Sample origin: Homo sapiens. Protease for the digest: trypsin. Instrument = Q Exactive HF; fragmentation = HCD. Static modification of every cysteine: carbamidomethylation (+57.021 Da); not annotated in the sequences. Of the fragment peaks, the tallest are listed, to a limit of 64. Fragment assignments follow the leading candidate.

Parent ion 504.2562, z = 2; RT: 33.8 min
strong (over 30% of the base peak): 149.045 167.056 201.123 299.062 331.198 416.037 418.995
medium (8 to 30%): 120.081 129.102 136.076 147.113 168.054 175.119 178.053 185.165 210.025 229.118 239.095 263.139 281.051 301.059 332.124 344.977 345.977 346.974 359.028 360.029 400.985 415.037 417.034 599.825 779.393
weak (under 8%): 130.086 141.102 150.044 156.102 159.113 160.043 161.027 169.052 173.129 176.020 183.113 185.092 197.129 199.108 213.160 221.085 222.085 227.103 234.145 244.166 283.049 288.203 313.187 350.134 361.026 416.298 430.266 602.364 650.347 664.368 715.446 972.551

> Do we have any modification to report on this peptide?
No, there is none to report.

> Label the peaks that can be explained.
mz,ion
147.11,y(1)
234.15,y(2)
331.20,y(3)
430.27,y(4)
664.37,y(6)
779.39,y(7)
229.12,b(2)
129.10,y(1)-H2O
130.09,y(1)-NH3
313.19,y(3)-H2O
201.12,a(2)
332.12,internal-DSF-H2O
350.13,internal-DSF
120.08,imm F

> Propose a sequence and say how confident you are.
DIDSFVPSK
Reliability: 0.99
Likely interfering peptide: VLTPEEQLADKLR/3 at m/z 504.62, with y(1) 175.12, b(2) 213.16, y(2) 288.20, y(3) 416.30, y(5) 602.36, y(6) 715.45, y(8) 972.55